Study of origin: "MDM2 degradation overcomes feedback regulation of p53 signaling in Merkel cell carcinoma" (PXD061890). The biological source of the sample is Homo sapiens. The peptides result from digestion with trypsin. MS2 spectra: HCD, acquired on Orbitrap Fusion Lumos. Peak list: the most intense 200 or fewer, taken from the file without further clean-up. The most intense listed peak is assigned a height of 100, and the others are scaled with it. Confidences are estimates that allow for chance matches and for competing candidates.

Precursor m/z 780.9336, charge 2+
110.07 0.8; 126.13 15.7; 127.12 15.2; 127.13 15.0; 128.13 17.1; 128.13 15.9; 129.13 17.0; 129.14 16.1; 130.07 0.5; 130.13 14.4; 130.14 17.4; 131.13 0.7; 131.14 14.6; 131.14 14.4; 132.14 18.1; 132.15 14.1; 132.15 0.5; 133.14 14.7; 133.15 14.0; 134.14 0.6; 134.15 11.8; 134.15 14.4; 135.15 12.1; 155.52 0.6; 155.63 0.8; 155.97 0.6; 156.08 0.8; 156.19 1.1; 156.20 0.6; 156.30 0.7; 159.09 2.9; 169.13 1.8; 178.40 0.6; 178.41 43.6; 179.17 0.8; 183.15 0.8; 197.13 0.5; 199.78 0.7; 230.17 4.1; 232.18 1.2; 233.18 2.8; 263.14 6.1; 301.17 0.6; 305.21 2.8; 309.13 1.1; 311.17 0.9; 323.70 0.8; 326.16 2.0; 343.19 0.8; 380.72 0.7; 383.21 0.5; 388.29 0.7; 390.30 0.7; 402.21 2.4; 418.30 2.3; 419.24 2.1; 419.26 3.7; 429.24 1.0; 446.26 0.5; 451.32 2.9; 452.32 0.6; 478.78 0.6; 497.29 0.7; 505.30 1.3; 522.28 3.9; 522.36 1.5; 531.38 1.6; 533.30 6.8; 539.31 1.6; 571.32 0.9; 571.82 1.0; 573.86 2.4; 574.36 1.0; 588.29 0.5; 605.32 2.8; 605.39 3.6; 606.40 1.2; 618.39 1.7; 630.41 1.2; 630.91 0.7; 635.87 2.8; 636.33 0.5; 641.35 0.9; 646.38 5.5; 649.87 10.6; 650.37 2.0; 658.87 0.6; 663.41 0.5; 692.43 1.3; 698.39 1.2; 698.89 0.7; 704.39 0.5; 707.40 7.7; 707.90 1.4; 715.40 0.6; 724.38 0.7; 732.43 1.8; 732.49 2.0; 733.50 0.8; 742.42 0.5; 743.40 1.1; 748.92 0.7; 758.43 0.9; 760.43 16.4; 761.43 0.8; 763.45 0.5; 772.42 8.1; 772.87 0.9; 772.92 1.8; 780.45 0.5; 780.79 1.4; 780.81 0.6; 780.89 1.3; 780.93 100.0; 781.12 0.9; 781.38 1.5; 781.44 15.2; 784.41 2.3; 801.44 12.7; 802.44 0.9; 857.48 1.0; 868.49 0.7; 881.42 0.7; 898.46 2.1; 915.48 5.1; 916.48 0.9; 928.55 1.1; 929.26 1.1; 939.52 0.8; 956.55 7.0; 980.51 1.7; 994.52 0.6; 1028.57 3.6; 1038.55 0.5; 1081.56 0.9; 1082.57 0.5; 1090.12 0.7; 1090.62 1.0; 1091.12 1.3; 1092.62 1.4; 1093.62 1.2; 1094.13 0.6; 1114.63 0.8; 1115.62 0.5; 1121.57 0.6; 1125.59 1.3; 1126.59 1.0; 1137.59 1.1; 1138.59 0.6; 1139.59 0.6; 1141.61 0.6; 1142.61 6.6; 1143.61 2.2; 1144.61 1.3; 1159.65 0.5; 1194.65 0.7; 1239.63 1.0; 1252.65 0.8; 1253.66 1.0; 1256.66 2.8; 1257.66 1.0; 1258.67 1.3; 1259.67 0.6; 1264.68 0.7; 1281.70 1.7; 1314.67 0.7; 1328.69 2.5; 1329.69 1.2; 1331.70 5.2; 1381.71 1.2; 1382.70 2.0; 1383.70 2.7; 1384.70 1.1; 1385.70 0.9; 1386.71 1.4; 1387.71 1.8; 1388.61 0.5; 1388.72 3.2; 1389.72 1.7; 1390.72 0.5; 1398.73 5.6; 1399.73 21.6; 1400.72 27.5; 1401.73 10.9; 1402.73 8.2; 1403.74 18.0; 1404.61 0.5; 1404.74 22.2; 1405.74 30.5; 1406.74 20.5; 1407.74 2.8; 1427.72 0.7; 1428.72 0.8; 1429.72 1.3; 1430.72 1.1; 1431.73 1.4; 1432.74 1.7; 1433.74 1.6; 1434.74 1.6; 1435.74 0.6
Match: [TMTpro]-NNLNPVWRPF (confidence 0.99)
Modified residues: a TMTpro tag on the N-terminus
Formula: C67[13C]7H110N18[15N]2O17
Precursor mass error: -0.4 ppm
Backbone bonds with an ion: 9 of 9
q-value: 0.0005
Organism: Homo sapiens
Neutral mass: 1559.853 Da
Order taken from the database: none
Fragment annotation: 126.13 (reporter); 127.12 (reporter); 127.13 (reporter); 128.13 (reporter); 128.13 (reporter); 129.13 (reporter); 129.14 (reporter); 130.13 (reporter); 130.14 (reporter); 131.13 (reporter); 131.14 (reporter); 131.14 (reporter); 132.14 (reporter); 132.15 (reporter); 132.15 (reporter); 133.14 (reporter); 133.15 (reporter); 134.14 (reporter); 134.15 (reporter); 134.15 (reporter); 135.15 (reporter); 159.09 (imm(W)); 263.14 (y2); 305.21 (tag ion); 311.17 (int(NPV)); 383.21 (int(PVW)); 402.21 (y3-17); 419.24 (y3); 419.26 (b1); 505.30 (a2); 533.30 (b2); 539.31 (int(PVWR)); 588.29 (y4-17); 605.32 (y4); 618.39 (a3); 641.35 (b8-17^2+); 646.38 (b3); 649.87 (b8^2+); 650.37 (b8^2+ M+1); 698.39 (b9^2+); 704.39 (y5); 732.43 (a4); 742.42 (b4-18); 743.40 (b4-17); 760.43 (b4); 761.43 (b4 M+1); 772.42 (p-17^2+); 772.92 (p-17^2+ M+1); 780.93 (p^2+); 781.44 (p^2+ M+1); 784.41 (y6-17); 801.44 (y6); 802.44 (y6 M+1); 857.48 (b5); 898.46 (y7-17); 915.48 (y7); 916.48 (y7 M+1); 928.55 (a6); 939.52 (b6-17); 956.55 (b6); 1028.57 (y8); 1281.70 (b8-17)